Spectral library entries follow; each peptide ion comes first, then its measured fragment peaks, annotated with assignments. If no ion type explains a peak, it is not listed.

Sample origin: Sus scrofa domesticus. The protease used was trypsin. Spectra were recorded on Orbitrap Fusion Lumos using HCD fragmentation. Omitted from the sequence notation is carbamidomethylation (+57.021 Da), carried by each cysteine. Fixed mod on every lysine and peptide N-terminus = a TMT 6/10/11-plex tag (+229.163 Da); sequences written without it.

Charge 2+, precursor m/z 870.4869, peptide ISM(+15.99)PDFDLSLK
120.080 3 imm F
201.123 3 internal LS
213.086 8 internal PD
230.170 100 intact tag
263.102 2 internal DF
315.259 31 a1
343.254 26 b1
360.155 3 internal PDF
376.275 32 y1
402.291 12 a2
412.276 4 b2-H2O
430.286 35 b2
475.182 15 internal PDFD
489.360 15 y2
513.323 13 b3-CH4SO
576.391 19 y3
577.322 3 b3
588.266 4 internal PDFDL
689.475 25 y4
725.402 21 b5-CH4SO
804.502 5 y5
838.487 16 precursor-CH4SO 2+
872.471 2 b6-CH4SO
951.570 12 y6
987.497 25 b7-CH4SO
1051.497 2 b7
1100.581 4 b8-CH4SO
1163.649 13 y8
1187.611 3 b9-CH4SO
1246.685 5 y9-CH4SO
1333.718 7 y10-CH4SO
Match confidence: firm

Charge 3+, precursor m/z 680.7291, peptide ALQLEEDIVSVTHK
110.071 16 imm H
230.170 84 intact tag
257.171 17 y2 2+
273.212 9 a1
301.207 18 b1
307.695 13 y3 2+
376.275 83 y1
414.291 18 b2
513.334 37 y2
542.350 68 b3
614.382 36 y3
655.434 39 b4
713.450 9 y4
784.476 28 b5
800.482 30 y5
899.556 7 y6
913.519 11 b6
1028.544 100 b7
1141.628 12 b8
Match confidence: firm

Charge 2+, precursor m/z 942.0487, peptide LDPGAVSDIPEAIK
226.118 7 internal PGA
230.169 100 intact tag
270.108 3 internal DPG
298.139 8 internal PEA
315.259 13 a1
325.186 4 internal PGAV
341.145 4 internal DPGA
343.254 16 b1
376.275 24 y1
458.280 54 b2
489.359 7 y2
527.245 7 internal PGAVSD
560.396 8 y3
612.355 6 b4
655.397 5 a5
683.392 10 b5
782.465 3 b6
786.491 18 y5
899.574 5 y6
984.519 15 b8
Match confidence: firm

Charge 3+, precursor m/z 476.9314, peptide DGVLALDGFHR
110.071 20 imm H
120.081 29 imm F
158.092 5 y1-NH3
175.119 27 y1
177.102 3 internal GF-CO
205.097 3 internal GF
230.170 28 intact tag
285.135 3 internal FH
295.151 11 y2-NH3
312.178 10 y2
317.202 19 a1
342.156 4 internal GFH
345.197 10 b1
374.224 6 a2
402.219 48 b2
459.246 4 y3
473.292 56 a3
499.241 6 y4-NH3
501.287 100 b3
516.267 48 y4
586.376 12 a4
614.267 5 y5-NH3
614.371 59 b4
631.294 29 y5
657.413 4 a5
667.397 6 b5-H2O
685.408 22 b5
744.377 11 y6
815.414 8 y7
Match confidence: firm

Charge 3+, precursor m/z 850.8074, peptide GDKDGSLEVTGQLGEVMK
201.123 5 internal SL
230.170 100 intact tag
376.276 44 y1
402.218 12 b2
437.755 28 b4 2+
507.316 34 y2
509.782 21 b6 2+
566.325 12 b7 2+
566.826 13 b7 2+ isotope
606.384 18 y3
617.349 20 internal KDGS
630.845 53 b8 2+
680.380 11 b9 2+
680.880 11 b9 2+ isotope
735.427 6 y4
792.448 29 y5
874.503 8 b4
905.532 10 y6
990.563 4 a6
1018.556 6 b6
1090.610 4 y8
1260.682 8 b8
Match confidence: firm